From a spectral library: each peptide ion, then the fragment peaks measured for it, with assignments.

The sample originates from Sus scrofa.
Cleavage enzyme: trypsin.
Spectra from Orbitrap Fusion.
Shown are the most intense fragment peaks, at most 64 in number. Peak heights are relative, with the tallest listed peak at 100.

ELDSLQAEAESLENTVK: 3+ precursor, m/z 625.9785
[790.435, 100] = y7; [590.319, 68] = y5; [990.517, 59] = y9; [919.479, 58] = y8; [703.403, 41] = y6; [201.088, 32] = internal AE;
[427.186, 31] = b4-H2O; [461.275, 27] = y4; [215.140, 25] = a2; [197.129, 25]; [173.129, 23] = internal SL-CO; [540.269, 23] = b5-H2O;
[739.364, 22] = b7-H2O; [1190.596, 22] = y11; [409.174, 22]; [522.259, 22]; [757.377, 21] = b7; [901.468, 18] = y8-H2O;
[494.263, 17]; [225.124, 17] = b2-H2O; [1119.559, 16] = y10; [340.151, 15] = b3-H2O; [173.092, 14] = internal AE-CO; [298.140, 13];
[668.330, 13] = b6-H2O; [558.281, 13] = b5; [201.124, 12] = internal SL; [686.349, 12]; [603.386, 11]; [347.230, 10] = y3;
[242.151, 10] = internal LQ; [312.120, 10]; [426.202, 10]; [886.422, 10] = b8; [175.119, 10]; [445.196, 10] = b4;
[246.183, 10] = y2; [972.501, 9] = y9-H2O; [773.413, 9] = y7-NH3; [816.501, 9]; [155.082, 9]; [572.309, 8] = y5-H2O;
[399.189, 8]; [651.319, 8] = y12-NH3++; [957.468, 8]; [772.424, 8] = y7-H2O; [512.271, 8]; [243.135, 8] = b2;
[687.342, 7]; [628.382, 7]; [329.147, 7] = internal QAE; [1102.559, 7]; [645.288, 7]; [530.288, 7] = a5;
[312.158, 7]; [183.150, 7]; [352.204, 6] = y6++; [515.248, 6]; [334.669, 6]; [641.819, 6];
[200.104, 6] = internal QA; [1101.561, 6]; [327.133, 6]; [297.121, 6]
Confidence: 99%